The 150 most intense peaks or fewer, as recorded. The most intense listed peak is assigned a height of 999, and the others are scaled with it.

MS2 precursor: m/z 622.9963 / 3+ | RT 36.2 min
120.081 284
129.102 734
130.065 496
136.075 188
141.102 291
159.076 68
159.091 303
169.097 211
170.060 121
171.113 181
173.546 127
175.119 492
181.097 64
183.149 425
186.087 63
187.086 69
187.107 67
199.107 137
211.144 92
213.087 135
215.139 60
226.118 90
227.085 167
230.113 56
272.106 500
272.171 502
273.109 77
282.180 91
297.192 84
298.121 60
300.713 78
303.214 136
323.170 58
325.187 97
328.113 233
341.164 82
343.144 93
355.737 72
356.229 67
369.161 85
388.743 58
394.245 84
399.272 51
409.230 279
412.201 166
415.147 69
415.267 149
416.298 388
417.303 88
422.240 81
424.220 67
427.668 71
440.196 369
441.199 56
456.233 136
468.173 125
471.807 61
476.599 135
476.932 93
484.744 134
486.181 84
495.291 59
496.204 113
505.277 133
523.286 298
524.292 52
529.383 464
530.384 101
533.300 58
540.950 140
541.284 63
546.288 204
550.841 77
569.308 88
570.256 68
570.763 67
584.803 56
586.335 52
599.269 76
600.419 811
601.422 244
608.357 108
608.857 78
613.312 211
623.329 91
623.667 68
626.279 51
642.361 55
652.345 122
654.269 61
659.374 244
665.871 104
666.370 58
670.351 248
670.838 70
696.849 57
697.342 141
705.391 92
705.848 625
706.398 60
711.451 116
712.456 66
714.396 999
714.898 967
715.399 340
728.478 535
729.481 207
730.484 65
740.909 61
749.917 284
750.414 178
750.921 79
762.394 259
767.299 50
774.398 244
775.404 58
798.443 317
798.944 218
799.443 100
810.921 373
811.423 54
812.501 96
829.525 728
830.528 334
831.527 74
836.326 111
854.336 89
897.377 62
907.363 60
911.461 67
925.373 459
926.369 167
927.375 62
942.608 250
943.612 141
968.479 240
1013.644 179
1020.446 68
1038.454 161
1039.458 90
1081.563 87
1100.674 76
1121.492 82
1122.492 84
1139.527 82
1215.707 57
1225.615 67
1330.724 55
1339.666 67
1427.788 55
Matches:
1) C(pyrocam)KPAPDDSALTQALLKR (75%)
Ions assigned: 141.102 PA-CO internal, 159.076 SA internal, 169.097 PA internal, 175.119 y1, 213.087 PD internal, 215.139 LT internal, 230.113 TQ internal, 272.106 b2, 273.109 b2+i, 297.192 KPA internal, 300.713 y5^2, 303.214 y2, 328.113 PDD internal, 341.164 a3, 356.229 y6-NH3^2, 369.161 b3, 394.245 KPAP internal, 399.272 y3-NH3, 412.201 a4, 415.147 PDDS internal, 415.267 y7^2, 416.298 y3, 417.303 y3+i, 427.668 b8^2, 440.196 b4, 441.199 b4+i, 471.807 y8^2, 486.181 PDDSA internal, 496.204 PAPDD internal, 529.383 y4, 530.384 y4+i, 550.841 y10^2, 570.256 b11^2, 570.763 b11^2+i, 599.269 PDDSAL internal, 600.419 y5, 601.422 y5+i, 608.357 y11^2, 608.857 y11^2+i, 665.871 y12^2, 666.370 y12^2+i, 705.391 y13-H2O^2, 711.451 y6-NH3, 712.456 y6-NH3+i, 714.396 y13^2, 714.898 y13^2+i, 715.399 y13^2+2i, 728.478 y6, 729.481 y6+i, 730.484 y6+2i, 740.909 y14-H2O^2, 749.917 y14^2, 750.414 y14^2+i, 750.921 y14^2+2i, 767.299 b7, 798.443 y15^2, 798.944 y15^2+i, 799.443 y15^2+2i, 812.501 y7-NH3, 829.525 y7, 830.528 y7+i, 831.527 y7+2i, 836.326 b8-H2O, 854.336 b8, 897.377 a9, 907.363 b9-H2O, 925.373 b9, 926.369 b9+i, 927.375 b9+2i, 942.608 y8, 943.612 y8+i, 1013.644 y9, 1020.446 b10-H2O, 1038.454 b10, 1039.458 b10+i, 1100.674 y10, 1121.492 b11-H2O, 1122.492 b11-H2O+i, 1215.707 y11, 1330.724 y12, 1427.788 y13

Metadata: Digestion of the proteins employed trypsin. The instrument was Orbitrap Fusion.